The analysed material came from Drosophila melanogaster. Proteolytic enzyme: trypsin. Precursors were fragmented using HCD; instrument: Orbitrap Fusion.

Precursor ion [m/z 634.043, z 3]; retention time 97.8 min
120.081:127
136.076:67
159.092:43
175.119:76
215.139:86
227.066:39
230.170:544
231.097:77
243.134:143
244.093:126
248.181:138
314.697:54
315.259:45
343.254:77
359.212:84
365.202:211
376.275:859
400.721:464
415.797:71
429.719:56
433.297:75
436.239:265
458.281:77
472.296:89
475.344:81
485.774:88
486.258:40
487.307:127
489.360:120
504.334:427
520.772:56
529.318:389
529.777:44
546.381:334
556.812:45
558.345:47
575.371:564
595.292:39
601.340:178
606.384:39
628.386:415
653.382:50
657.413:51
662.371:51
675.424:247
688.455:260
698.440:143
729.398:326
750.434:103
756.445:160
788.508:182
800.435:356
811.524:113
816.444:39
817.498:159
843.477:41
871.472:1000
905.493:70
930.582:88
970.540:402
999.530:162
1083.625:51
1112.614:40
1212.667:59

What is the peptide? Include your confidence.
1. [+229.1629]-EIEQAAVLELAQK[+229.1629] (prob. 0.99)

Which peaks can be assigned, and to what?
215.14 (internal IE-CO), 230.17 (intact tag), 243.13 (internal IE), 359.21 (b1), 376.28 (y1), 472.30 (b2), 487.31 (y2-NH3), 504.33 (y2), 558.35 (y3-NH3), 575.37 (y3), 601.34 (b3), 688.46 (y4), 729.40 (b4), 800.44 (b5), 817.50 (y5), 843.48 (a6), 871.47 (b6), 930.58 (y6), 970.54 (b7), 1083.63 (b8), 1212.67 (b9)

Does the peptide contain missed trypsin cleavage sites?
None present.

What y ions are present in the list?
y1, y2, y3, y4, y5 and y6.

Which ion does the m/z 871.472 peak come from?
m/z 871.472 represents b6, namely the first 6 residues (EIEQAA), charge 1+.